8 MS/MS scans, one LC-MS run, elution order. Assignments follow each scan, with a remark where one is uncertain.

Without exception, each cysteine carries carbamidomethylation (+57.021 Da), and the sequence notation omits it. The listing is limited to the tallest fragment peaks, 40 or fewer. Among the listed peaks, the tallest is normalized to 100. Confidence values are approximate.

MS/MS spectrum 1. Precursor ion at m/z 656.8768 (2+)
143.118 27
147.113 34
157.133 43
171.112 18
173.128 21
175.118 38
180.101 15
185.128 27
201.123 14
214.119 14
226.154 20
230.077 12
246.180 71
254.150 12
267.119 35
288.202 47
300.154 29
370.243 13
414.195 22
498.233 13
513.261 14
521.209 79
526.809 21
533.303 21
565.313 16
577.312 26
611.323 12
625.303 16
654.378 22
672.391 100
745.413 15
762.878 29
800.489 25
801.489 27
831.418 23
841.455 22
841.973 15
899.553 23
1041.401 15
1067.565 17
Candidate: ALDNVKPSIEVK
Estimated probability: 99%
PTMs: none
Backbone bonds with an ion: 7 of 11
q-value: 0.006
Peak labels: 672.391 is y(6) | 246.180 is y(2) | 157.133 is a(2) | 147.113 is y(1) | 300.154 is b(3) | 185.128 is b(2) | 800.489 is y(7) | 899.553 is y(8) | 414.195 is b(4) | 654.378 is y(6)-H2O | 173.128 is int. SI-CO | 226.154 is int. KP | 1067.565 is b(10) | 214.119 is int. NV | 201.123 is int. SI | 513.261 is b(5) | 230.077 is int. DN

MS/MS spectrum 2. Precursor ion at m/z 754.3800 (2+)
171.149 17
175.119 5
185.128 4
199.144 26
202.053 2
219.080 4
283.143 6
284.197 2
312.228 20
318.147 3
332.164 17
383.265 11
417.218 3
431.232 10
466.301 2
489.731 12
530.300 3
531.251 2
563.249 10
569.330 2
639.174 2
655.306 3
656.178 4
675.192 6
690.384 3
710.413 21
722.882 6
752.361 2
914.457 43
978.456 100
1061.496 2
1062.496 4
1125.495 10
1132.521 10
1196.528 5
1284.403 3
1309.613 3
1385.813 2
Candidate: VVLAM(ox)PETM(ox)SLER
Estimated probability: 99%
PTMs: oxidation on M5 and oxidation on M9
Backbone bonds with an ion: 6 of 12
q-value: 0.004
Peak labels: 978.456 is y(8) | 914.457 is y(8)-CH4SO | 199.144 is b(2) | 312.228 is b(3) | 171.149 is a(2) | 332.164 is int. LAM(ox) | 489.731 is y(8)++ | 383.265 is b(4) | 563.249 is y(9)++ | 431.232 is int. VLAM(ox) | 1125.495 is y(9) | 175.119 is y(1) | 1196.528 is y(10) | 185.128 is int. LA | 219.080 is int. AM(ox) | 1309.613 is y(11) | 530.300 is b(5) | 655.306 is y(11)++ | 531.251 is y(9)-CH4SO++ | 466.301 is b(5)-CH4SO | 284.197 is int. VLA | 1061.496 is y(9)-CH4SO | 752.361 is y(6)

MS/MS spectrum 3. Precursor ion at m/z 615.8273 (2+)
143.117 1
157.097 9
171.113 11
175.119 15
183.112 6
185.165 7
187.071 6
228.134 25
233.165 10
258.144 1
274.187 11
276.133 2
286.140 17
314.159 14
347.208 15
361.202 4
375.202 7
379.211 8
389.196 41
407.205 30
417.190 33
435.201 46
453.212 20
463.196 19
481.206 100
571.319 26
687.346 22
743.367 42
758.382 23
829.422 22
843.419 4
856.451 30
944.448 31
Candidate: VGAFIGDAPEVR
Estimated probability: 99%
PTMs: none
Backbone bonds with an ion: 7 of 11
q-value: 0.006
Peak labels: 743.367 is y(7) | 856.451 is y(8) | 571.319 is y(5) | 228.134 is b(3) | 286.140 is int. IGD | 347.208 is a(4) | 175.119 is y(1) | 274.187 is y(2) | 157.097 is b(2) | 375.202 is b(4) | 276.133 is int. GAF

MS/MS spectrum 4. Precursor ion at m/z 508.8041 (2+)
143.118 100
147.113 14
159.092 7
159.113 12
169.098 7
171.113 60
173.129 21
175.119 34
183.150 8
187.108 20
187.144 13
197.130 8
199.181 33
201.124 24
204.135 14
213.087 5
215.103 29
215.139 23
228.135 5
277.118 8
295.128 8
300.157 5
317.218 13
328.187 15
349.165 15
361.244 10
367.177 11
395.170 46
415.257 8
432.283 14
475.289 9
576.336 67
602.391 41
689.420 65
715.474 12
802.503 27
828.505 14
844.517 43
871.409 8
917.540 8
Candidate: VDILTGTLGK
Estimated probability: 50%
Other contenders: VDIITGTLGK (confidence 50%)
Peak labels for the leading candidate: 576.336 is y(6) | 689.420 is y(7) | 215.103 is b(2) | 802.503 is y(8) | 187.108 is a(2) | 328.187 is b(3) | 204.135 is y(2) | 147.113 is y(1) | 317.218 is y(3) | 475.289 is y(5) | 917.540 is y(9)

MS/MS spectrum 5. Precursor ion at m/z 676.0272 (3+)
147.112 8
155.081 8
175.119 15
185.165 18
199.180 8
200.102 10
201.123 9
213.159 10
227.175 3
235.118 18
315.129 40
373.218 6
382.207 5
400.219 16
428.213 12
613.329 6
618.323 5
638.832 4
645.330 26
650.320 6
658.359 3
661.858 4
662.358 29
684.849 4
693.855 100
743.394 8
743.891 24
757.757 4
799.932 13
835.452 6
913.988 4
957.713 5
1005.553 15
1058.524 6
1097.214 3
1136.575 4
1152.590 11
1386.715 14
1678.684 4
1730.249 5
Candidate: AGADILVPHM(ox)GLTTSGTIGAK
Estimated probability: 99%
PTMs: oxidation on M10
Backbone bonds with an ion: 10 of 20
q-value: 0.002
Peak labels: 693.855 is y(14)++ | 315.129 is b(4) | 645.330 is y(13)++ | 185.165 is int. LV-CO | 235.118 is int. PH | 400.219 is a(5) | 1005.553 is y(11) | 1386.715 is y(14) | 799.932 is y(16)++ | 428.213 is b(5) | 1152.590 is y(12) | 213.159 is int. LV | 200.102 is b(3) | 201.123 is y(2)-NH3 | 199.180 is int. IL-CO | 743.394 is y(15)++ | 147.112 is y(1) | 835.452 is y(9) | 613.329 is y(13)-CH4SO++ | 913.988 is y(18)++ | 684.849 is y(14)-H2O++ | 661.858 is y(14)-CH4SO++ | 227.175 is int. IL

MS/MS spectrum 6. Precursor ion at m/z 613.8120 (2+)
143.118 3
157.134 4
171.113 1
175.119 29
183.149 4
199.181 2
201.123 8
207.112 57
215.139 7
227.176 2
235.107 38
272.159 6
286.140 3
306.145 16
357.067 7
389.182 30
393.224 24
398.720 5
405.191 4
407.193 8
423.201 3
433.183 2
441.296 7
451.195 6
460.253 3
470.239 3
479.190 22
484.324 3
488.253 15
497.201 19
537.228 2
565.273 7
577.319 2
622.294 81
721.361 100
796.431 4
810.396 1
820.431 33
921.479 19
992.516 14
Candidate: SFATVVGGDFAR
Estimated probability: 99%
PTMs: none
Backbone bonds with an ion: 8 of 11
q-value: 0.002
Peak labels: 721.361 is y(7) | 622.294 is y(6) | 207.112 is a(2) | 235.107 is b(2) | 820.431 is y(8) | 389.182 is b(4)-H2O | 175.119 is y(1) | 393.224 is y(3) | 921.479 is y(9) | 306.145 is b(3) | 488.253 is b(5)-H2O | 992.516 is y(10) | 407.193 is b(4) | 201.123 is int. TV | 565.273 is y(5) | 272.159 is int. ATV

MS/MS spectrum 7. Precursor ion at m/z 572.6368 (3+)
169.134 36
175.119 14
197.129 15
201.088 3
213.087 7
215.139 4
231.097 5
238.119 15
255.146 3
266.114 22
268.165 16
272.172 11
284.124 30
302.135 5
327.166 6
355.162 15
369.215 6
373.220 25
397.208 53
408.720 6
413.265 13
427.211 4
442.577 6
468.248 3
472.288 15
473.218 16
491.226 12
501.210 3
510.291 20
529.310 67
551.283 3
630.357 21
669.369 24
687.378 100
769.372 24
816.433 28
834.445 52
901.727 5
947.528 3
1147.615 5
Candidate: ETAAPVAELFGTGVTPR
Estimated probability: 99%
PTMs: none
Backbone bonds with an ion: 12 of 16
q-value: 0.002
Peak labels: 687.378 is y(7) | 529.310 is y(5) | 397.208 is int. PVAE | 834.445 is y(8) | 169.134 is int. PV-CO | 284.124 is b(3)-H2O | 816.433 is y(8)-H2O | 373.220 is y(3) | 669.369 is y(7)-H2O | 769.372 is b(8) | 630.357 is y(6) | 510.291 is int. PVAEL | 268.165 is int. APV | 355.162 is b(4)-H2O | 197.129 is int. PV | 472.288 is y(4) | 175.119 is y(1) | 272.172 is y(2) | 213.087 is b(2)-H2O | 408.720 is y(8)-H2O++ | 302.135 is b(3) | 231.097 is b(2) | 1147.615 is y(11) | 947.528 is y(9) | 551.283 is b(6)-H2O | 201.088 is int. AE | 255.146 is y(2)-NH3

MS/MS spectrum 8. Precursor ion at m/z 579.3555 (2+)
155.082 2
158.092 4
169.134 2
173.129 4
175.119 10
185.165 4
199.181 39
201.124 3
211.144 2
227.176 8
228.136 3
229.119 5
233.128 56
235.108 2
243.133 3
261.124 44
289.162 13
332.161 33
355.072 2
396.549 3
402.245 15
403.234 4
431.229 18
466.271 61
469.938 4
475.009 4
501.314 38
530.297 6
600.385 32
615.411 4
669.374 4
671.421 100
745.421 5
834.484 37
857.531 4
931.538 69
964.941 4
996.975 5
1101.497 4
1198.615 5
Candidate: LLPYAVVLGGR
Estimated probability: 99%
PTMs: none
Backbone bonds with an ion: 8 of 10
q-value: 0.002
Peak labels: 671.421 is y(7) | 931.538 is y(9) | 466.271 is y(9)++ | 233.128 is int. PY-CO | 261.124 is int. PY | 199.181 is a(2) | 501.314 is y(5) | 834.484 is y(8) | 332.161 is int. PYA | 600.385 is y(6) | 431.229 is int. PYAV | 402.245 is y(4) | 289.162 is y(3) | 175.119 is y(1) | 227.176 is b(2) | 530.297 is int. PYAVV | 158.092 is y(1)-NH3 | 228.136 is int. LGG | 235.108 is int. YA | 211.144 is int. LP

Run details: Sample conditions: extract: SP3 protein extraction, tryptic peptides. Digestion was done with trypsin. Measured on Q Exactive.